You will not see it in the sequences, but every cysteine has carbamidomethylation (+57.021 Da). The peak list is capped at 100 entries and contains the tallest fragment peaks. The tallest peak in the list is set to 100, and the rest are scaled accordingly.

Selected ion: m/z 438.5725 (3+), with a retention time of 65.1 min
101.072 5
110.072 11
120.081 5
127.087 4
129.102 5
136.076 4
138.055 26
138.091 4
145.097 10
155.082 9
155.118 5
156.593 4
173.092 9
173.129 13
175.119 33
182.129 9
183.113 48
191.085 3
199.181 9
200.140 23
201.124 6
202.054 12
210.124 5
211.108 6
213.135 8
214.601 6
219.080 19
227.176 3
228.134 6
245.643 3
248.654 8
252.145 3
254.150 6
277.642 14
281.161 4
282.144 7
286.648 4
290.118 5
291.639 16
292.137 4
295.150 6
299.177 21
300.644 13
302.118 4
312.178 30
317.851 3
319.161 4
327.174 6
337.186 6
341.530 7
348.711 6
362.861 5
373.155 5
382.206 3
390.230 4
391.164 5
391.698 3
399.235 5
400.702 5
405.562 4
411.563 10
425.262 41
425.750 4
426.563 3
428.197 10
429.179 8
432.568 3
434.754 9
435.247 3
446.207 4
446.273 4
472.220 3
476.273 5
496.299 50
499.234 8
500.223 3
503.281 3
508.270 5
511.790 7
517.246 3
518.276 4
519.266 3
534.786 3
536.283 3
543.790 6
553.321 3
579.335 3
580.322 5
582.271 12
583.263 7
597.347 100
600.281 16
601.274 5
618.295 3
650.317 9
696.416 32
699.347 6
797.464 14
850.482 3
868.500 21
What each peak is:
175.119	y(1)
312.178	y(2)
156.593	y(2)++
425.262	y(3)
213.135	y(3)++
496.299	y(4)
248.654	y(4)++
597.347	y(5)
696.416	y(6)
348.711	y(6)++
797.464	y(7)
399.235	y(7)++
868.500	y(8)
434.754	y(8)++
508.270	y(9)++
543.790	y(10)++
362.861	y(10)+++
228.134	b(2)
446.207	b(4)
517.246	b(5)
618.295	b(6)
295.150	y(2)-NH3
579.335	y(5)-H2O
580.322	y(5)-NH3
390.230	y(7)-H2O++
850.482	y(8)-H2O
425.750	y(8)-H2O++
476.273	y(9)-CH4SO++
511.790	y(10)-CH4SO++
534.786	y(10)-H2O++
210.124	b(2)-H2O
211.108	b(2)-NH3
281.161	b(3)-H2O
282.144	b(3)-NH3
382.206	b(4)-CH4SO
428.197	b(4)-H2O
429.179	b(4)-NH3
499.234	b(5)-H2O
600.281	b(6)-H2O
699.347	b(7)-H2O
101.072	a(1)
200.140	a(2)
432.568	precursor-H2O+++
145.097	int. AT-CO
155.082	int. AT-H2O
173.092	int. AT
173.129	int. TV-CO
183.113	int. TV-H2O
191.085	int. AM(ox)-CO
201.124	int. TV
219.080	int. AM(ox)
290.118	int. AM(ox)A
391.164	int. AM(ox)AT
110.072	imm. H
Best hit: QVAM(ox)ATVTALHR
Confidence: firm, 99%
Modified residues: oxidation on M4
Mass error: +2.7 ppm
Explained intensity: 69%
Observed mass: 1312.696 Da
Order not shown by the fragments: Q1-V2

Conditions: The analysed material came from Homo sapiens. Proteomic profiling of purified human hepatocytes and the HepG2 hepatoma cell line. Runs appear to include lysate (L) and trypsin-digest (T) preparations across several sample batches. Ion dissociation was performed by HCD.